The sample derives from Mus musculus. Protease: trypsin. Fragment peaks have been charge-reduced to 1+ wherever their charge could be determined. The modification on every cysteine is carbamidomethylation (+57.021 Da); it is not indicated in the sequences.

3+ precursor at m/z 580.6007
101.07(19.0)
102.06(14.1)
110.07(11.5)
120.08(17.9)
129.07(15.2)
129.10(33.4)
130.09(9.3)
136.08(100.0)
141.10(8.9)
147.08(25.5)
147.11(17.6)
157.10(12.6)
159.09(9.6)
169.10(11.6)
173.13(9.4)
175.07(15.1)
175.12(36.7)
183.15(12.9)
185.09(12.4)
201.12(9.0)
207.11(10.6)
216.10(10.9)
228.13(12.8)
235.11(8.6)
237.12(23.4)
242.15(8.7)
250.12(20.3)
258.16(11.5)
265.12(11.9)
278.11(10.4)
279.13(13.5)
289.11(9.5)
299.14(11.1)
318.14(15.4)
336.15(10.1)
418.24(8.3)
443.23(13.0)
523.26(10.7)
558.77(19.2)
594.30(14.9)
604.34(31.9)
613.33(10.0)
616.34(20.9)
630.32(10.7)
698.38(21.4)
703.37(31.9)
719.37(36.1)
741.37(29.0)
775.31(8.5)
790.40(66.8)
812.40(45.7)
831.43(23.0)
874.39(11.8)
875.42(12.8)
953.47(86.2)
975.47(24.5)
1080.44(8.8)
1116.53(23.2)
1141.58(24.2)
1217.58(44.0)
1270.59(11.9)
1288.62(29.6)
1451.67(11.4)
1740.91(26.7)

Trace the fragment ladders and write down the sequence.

Charge 3+ and m/z 580.6007 put the neutral mass of the precursor at 1738.780 Da.

y ladder from the C-terminus, baseline water + proton = 19.018:
y1 175.12: +156.10 = R
y3 418.24: +243.12 = a gap that fits D + K, or G + W, or R + S (order open)
y5 604.34: +186.10 = a gap that fits S + V (order open)
y6 719.37: +115.03 = D
y7 790.40: +71.03 = A
y8 953.47: +163.07 = Y
y9 1116.53: +163.06 = Y
y10 1217.58: +101.05 = T
y11 1288.62: +71.04 = A
y12 1451.67: +163.05 = Y
Last y -> MH+ (whole peptide): 288.12 = a gap that fits C(+57.02) + K (order open)

b ladder, starting at 1.007 for a proton, read from the N-terminus:
b2 175.07: +174.06 = tentatively S + S
b3 289.11: +114.04 = N

What the steps support is [174.06]NYATYYAD[186.10][243.12]R; they leave the rest open.

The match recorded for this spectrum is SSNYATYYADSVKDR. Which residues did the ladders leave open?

- SS: calculated 174.064, observed 174.06
- SV: calculated 186.100, observed 186.10
- KD: calculated 243.122, observed 243.12
The peptide's calculated mass is 1738.780 Da.

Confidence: 99%
Peaks accounted for: y1+ (175.12), y3+ (418.24), y5+ (604.34), y6+ (719.37), y7+ (790.40), y8+ (953.47), y9+ (1116.53), y9++ (558.77), y10+ (1217.58), y11+ (1288.62), y12+ (1451.67), b2+ (175.07), b3+ (289.11), a2+ (147.08), internal-YA-CO (207.11), internal-YA (235.11), internal-TY-CO (237.12), internal-NY-CO (250.12), internal-TY (265.12), internal-NY (278.11), internal-YAT-H2O (318.14), internal-YAT (336.15), Imm-Y (136.08)